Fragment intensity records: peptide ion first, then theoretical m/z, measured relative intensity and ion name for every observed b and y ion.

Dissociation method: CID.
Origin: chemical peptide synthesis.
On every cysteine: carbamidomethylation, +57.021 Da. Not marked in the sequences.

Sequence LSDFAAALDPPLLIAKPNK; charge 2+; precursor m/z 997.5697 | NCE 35
316.150, 0.01 b3
358.208, 0.05 y3
463.219, 0.01 b4
486.303, 0.02 y4
497.326, 0.01 y9^2
534.256, 0.03 b5
545.853, 0.02 y10^2
557.341, 0.06 y5
603.366, 0.02 y11^2
605.293, 0.10 b6
670.425, 0.03 y6
676.330, 0.10 b7
695.427, 0.01 y13^2
730.945, 0.02 y14^2
766.464, 0.02 y15^2
783.509, 0.03 y7
789.414, 0.10 b8
839.998, 0.04 y16^2
867.495, 0.04 b17^2
896.593, 0.03 y8
897.512, 0.04 y17^2
904.441, 0.26 b9
924.517, 0.03 b18^2
1001.494, 0.01 b10
1090.698, 1.00 y10
1098.547, 0.02 b11
1205.725, 0.20 y11
1211.631, 0.04 b12
1318.809, 0.10 y12
1324.715, 0.02 b13
1389.846, 0.07 y13
1437.799, 0.08 b14
1460.884, 0.04 y14
1508.836, 0.02 b15
1531.921, 0.01 y15
1636.931, 0.02 b16
1678.989, 0.01 y16
1733.984, 0.01 b17
1794.016, 0.01 y17
1848.027, 0.01 b18

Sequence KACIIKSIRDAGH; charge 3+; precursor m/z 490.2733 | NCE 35
156.077, 0.16 y1
200.085, 0.02 y4^2
200.139, 0.02 b2
213.098, 0.03 y2
278.135, 0.01 y5^2
284.135, 0.08 y3
293.673, 0.02 b5^2
357.720, 0.02 b6^2
360.170, 0.03 b3
378.193, 0.09 y7^2
399.162, 0.03 y4
401.236, 0.03 b7^2
442.241, 0.07 y8^2
457.778, 0.09 b8^2
473.254, 0.21 b4
498.783, 0.04 y9^2
535.829, 0.01 b9^2
555.263, 0.09 y5
555.325, 0.09 y10^2
586.338, 0.06 b5
593.342, 0.28 b10^2
628.861, 0.04 b11^2
635.340, 0.40 y11^2
657.372, 0.54 b12^2
668.347, 0.04 y6
670.859, 1.00 y12^2
714.433, 0.03 b6
755.379, 0.11 y7
801.465, 0.01 b7
883.474, 0.03 y8
914.549, 0.01 b8
996.559, 0.01 y9
1109.643, 0.01 y10
1185.677, 0.02 b10

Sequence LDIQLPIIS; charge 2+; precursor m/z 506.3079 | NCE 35
219.134, 0.02 y2
229.118, 0.09 b2
342.202, 0.16 b3
429.271, 1.00 y4
470.261, 0.35 b4
542.355, 0.25 y5
583.345, 0.76 b5
670.413, 0.08 y6
680.398, 0.03 b6
783.497, 0.25 y7
793.482, 0.12 b7
898.524, 0.07 y8

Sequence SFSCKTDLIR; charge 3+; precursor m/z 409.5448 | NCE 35
175.119, 0.01 y1
201.147, 0.01 y3^2
235.108, 0.18 b2
258.661, 0.01 y4^2
288.203, 0.06 y2
305.636, 0.01 b5^2
309.184, 0.01 y5^2
322.140, 0.02 b3
356.160, 0.01 b6^2
373.232, 0.01 y6^2
401.287, 0.04 y3
453.247, 0.06 y7^2
470.216, 0.01 b8^2
496.763, 1.00 y8^2
516.314, 0.02 y4
526.758, 0.01 b9^2
570.298, 0.03 y9^2
610.265, 0.01 b5
617.362, 0.01 y5
711.313, 0.01 b6
745.457, 0.01 y6
826.340, 0.01 b7
939.424, 0.01 b8

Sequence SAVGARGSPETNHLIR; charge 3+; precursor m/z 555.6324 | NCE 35
159.076, 0.01 b2
175.119, 0.02 y1
201.147, 0.01 y3^2
258.145, 0.03 b3
269.677, 0.06 y4^2
288.203, 0.05 y2
315.166, 0.01 b4
326.698, 0.02 y5^2
343.683, 0.01 b8^2
377.222, 0.11 y6^2
386.203, 0.01 b5
392.209, 0.01 b9^2
401.287, 0.13 y3
456.730, 0.01 b10^2
490.270, 0.09 y8^2
507.254, 0.03 b11^2
533.786, 0.01 y9^2
538.346, 0.14 y4
542.305, 0.01 b6
562.296, 0.01 y10^2
564.276, 0.01 b12^2
599.326, 0.01 b7
632.805, 0.10 b13^2
640.347, 0.02 y11^2
652.389, 0.08 y5
675.865, 0.05 y12^2
686.358, 0.11 b8
689.347, 0.10 b14^2
704.376, 0.81 y13^2
745.889, 0.18 b15^2
753.910, 1.00 y14^2
783.411, 0.01 b9
789.429, 0.04 y15^2
882.479, 0.02 y7
912.453, 0.11 b10
979.532, 0.02 y8
1013.501, 0.02 b11
1066.564, 0.01 y9
1123.585, 0.01 y10
1127.544, 0.03 b12
1264.603, 0.01 b13
1350.724, 0.01 y12
1377.687, 0.01 b14

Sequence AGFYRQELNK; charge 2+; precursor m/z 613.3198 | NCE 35
261.156, 0.22 y2
276.134, 0.04 b3
298.153, 0.01 b5^2
374.240, 0.23 y3
394.225, 0.01 y6^2
426.704, 0.02 b7^2
439.198, 0.02 b4
475.756, 0.10 y7^2
483.246, 0.05 b8^2
503.282, 0.04 y4
540.267, 0.08 b9^2
549.291, 0.23 y8^2
577.801, 0.15 y9^2
595.299, 0.37 b5
631.341, 0.05 y5
723.357, 0.10 b6
787.442, 0.10 y6
852.400, 0.77 b7
950.505, 0.08 y7
965.484, 1.00 b8
1079.527, 0.70 b9
1097.574, 0.24 y8
1154.595, 0.01 y9

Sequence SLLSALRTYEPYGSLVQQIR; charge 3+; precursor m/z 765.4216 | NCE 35
288.203, 0.08 y2
314.207, 0.02 b3
322.198, 0.01 y5^2
371.235, 0.01 b7^2
401.239, 0.02 b4
416.262, 0.14 y3
422.256, 0.02 y7^2
450.767, 0.03 y8^2
472.277, 0.03 b5
503.290, 0.03 b9^2
544.320, 0.42 y4
567.811, 0.12 b10^2
580.825, 1.00 y10^2
585.361, 0.03 b6
616.338, 0.08 b11^2
643.389, 0.67 y5
645.346, 0.12 y11^2
697.869, 0.11 b12^2
726.380, 0.24 b13^2
726.878, 0.24 y12^2
741.462, 0.07 b7
756.473, 0.17 y6
777.402, 0.01 y13^2
826.438, 0.32 b15^2
842.509, 0.05 b8
843.505, 0.12 y7
855.452, 0.08 y14^2
875.972, 0.45 b16^2
900.526, 0.22 y8
911.994, 0.14 y15^2
940.002, 0.10 b17^2
947.513, 0.09 y16^2
991.029, 0.22 y17^2
1004.031, 0.35 b18^2
1005.573, 0.30 b9
1047.571, 0.22 y18^2
1063.589, 0.03 y9
1134.615, 0.57 b10
1160.642, 0.17 y10
1231.668, 0.01 b11
1289.685, 0.04 y11
1394.731, 0.02 b12
1451.753, 0.01 b13
1452.748, 0.01 y12
1538.785, 0.01 b14
1651.869, 0.01 b15
1750.937, 0.01 b16
1894.018, 0.01 y16

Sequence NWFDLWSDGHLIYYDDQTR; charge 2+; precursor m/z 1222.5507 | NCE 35
404.225, 0.12 y3
448.198, 0.02 b3
519.252, 0.21 y4
563.225, 0.04 b4
634.279, 0.11 y5
662.320, 0.01 y10^2
676.309, 0.04 b5
686.309, 0.02 b11^2
690.831, 0.01 y11^2
748.344, 0.02 y12^2
797.342, 0.30 y6
824.383, 0.01 b13^2
862.388, 0.08 b6
884.900, 0.05 y14^2
905.915, 0.02 b14^2
941.442, 0.30 y15^2
949.420, 0.04 b7
960.406, 1.00 y7
963.428, 0.04 b15^2
998.955, 0.07 y16^2
1064.447, 0.07 b8
1072.490, 0.24 y17^2
1073.490, 0.55 y8
1121.469, 0.02 b9
1135.495, 0.02 b18^2
1165.529, 0.08 y18^2
1186.574, 0.36 y9
1258.528, 0.16 b10
1323.633, 0.12 y10
1371.612, 0.27 b11
1380.654, 0.56 y11
1484.696, 0.47 b12
1495.681, 0.15 y12
1582.713, 0.47 y13
1647.759, 0.14 b13
1768.792, 0.18 y14
1810.822, 0.04 b14
1881.877, 0.06 y15
1925.849, 0.11 b15
1996.904, 0.02 y16